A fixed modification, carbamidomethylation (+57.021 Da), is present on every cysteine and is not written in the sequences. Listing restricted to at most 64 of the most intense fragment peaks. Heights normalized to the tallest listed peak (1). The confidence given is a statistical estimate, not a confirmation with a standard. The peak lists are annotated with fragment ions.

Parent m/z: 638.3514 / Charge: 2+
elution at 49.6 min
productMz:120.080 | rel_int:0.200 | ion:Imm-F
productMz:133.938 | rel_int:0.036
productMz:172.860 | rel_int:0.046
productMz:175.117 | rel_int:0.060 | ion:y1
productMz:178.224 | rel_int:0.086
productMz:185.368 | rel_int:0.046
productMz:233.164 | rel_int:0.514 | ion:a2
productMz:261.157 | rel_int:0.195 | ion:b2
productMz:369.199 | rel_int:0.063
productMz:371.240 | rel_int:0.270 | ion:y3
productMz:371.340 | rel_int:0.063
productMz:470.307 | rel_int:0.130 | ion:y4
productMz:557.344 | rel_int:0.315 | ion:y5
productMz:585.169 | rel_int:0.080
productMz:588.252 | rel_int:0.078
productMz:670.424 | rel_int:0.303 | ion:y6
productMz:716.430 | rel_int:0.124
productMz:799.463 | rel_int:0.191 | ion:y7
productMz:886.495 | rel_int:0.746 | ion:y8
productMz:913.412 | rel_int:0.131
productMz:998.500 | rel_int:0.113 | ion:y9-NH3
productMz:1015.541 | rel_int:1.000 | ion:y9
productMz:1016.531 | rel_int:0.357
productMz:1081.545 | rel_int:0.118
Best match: FLESELSVPVR 99%
Calculated mass: 1274.6871 Da
Precursor error: +0.9 ppm
Share of listed intensity explained: 77%
Backbone bonds with an ion: 8 of 10
Stretches of unproven order: F1-L2, P9-V10

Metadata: Sample source (organism): Drosophila melanogaster. Recorded for this sample: strain: S2 cells; material: nuclear extract; extract: immunoprecipitation eluate. The enzyme used for digestion was trypsin. Instrument of acquisition: Orbitrap Fusion Lumos.